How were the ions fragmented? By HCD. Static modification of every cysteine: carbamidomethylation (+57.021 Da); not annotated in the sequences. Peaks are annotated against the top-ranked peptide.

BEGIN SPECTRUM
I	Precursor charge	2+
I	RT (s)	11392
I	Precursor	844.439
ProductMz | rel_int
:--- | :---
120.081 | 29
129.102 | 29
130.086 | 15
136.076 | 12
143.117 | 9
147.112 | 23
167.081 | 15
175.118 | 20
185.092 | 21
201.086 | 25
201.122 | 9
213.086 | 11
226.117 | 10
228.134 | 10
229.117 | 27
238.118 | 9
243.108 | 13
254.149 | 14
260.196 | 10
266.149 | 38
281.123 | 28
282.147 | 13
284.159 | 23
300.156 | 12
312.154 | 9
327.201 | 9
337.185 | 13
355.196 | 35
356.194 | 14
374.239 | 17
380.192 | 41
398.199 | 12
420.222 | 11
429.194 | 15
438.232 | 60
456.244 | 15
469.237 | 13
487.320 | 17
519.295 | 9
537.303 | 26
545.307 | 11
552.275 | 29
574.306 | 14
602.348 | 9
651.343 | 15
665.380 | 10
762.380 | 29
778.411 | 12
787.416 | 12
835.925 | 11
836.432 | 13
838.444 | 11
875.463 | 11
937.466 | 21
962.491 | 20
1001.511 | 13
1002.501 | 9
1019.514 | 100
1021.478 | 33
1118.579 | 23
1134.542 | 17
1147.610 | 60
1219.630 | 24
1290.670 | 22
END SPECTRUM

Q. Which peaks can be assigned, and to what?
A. y1+ +K 147.112, y2+ +L 260.196, y3+ +N 374.239, y4+ +L 487.320, y5+ +D 602.348, y6+ +C 762.380, y7+ +I 875.463, y8+ +S 962.491, y9+ +G 1019.514, y10+ +V 1118.579, y11+ +T 1219.630, y12+ +A 1290.670, y15++ +PSV 787.416, b4+ 398.199, b5+ +A 469.237, y1-H2O+ 129.102, y1-NH3+ 130.086, y9-H2O+ 1001.511, y9-NH3+ 1002.501, y15-H2O++ 778.411, b3-H2O+ 281.123, b4-H2O+ 380.192, b6-H2O+ 552.275, b7-H2O+ 651.343, precursor-NH3++ 835.925, internal PS-H2O 167.081, internal PS 185.092, internal TV 201.122, internal LN 228.134, internal DL 229.117, internal PSV-H2O 266.149, internal PSV 284.159, internal PSVA 355.196, internal DLNL 456.244, precursor-NH3++ iso1 836.432

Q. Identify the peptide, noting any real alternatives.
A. [+43.0058]-APSVATVGSICDLNLK, 0.99

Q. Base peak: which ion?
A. The m/z 1019.514 peak is y9+, meaning the last 9 residues (GSICDLNLK), charge 1+.

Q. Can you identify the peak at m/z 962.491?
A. Ion: y8+. m/z: 962.491. Corresponds to the last 8 residues (SICDLNLK), charge 1+.